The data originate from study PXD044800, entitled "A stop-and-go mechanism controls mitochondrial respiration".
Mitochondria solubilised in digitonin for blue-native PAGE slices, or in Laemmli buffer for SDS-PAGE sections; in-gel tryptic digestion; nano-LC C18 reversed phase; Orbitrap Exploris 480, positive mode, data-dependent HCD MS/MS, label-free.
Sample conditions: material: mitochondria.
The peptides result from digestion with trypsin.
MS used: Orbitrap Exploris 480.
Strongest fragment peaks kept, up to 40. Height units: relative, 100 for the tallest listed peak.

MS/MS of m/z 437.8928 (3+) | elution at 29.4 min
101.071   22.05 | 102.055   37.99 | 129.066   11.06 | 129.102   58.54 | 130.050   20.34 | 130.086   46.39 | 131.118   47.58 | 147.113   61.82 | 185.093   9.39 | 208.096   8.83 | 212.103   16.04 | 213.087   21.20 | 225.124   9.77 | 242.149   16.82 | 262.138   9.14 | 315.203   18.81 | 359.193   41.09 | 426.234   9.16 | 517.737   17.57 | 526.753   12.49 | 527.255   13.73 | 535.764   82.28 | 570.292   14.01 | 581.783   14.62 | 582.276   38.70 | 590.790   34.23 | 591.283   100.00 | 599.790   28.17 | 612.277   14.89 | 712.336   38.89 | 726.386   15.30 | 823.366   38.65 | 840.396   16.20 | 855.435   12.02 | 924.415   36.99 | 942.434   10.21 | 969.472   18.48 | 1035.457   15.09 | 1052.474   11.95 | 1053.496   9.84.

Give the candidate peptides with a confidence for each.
{"IQTNERPNPDK": "99%"}

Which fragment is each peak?
101.071 (imm(Q)), 102.055 (imm(E)), 129.102 (y1-H2O), 130.086 (y1-NH3), 147.113 (y1), 185.093 (internal-PD-CO), 212.103 (internal-PN), 213.087 (internal-PD), 225.124 (b2-NH3), 242.149 (b2), 262.138 (y2), 315.203 (a3), 359.193 (y3), 526.753 (y9-H2O++), 527.255 (y9-NH3++), 535.764 (y9++), 570.292 (y5), 590.790 (y10-H2O++), 591.283 (y10-NH3++), 599.790 (y10++), 726.386 (y6), 855.435 (y7), 969.472 (y8), 1053.496 (y9-NH3)

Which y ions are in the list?
y1, y2, y3, y5, y6, y7, y8, y9 and y10.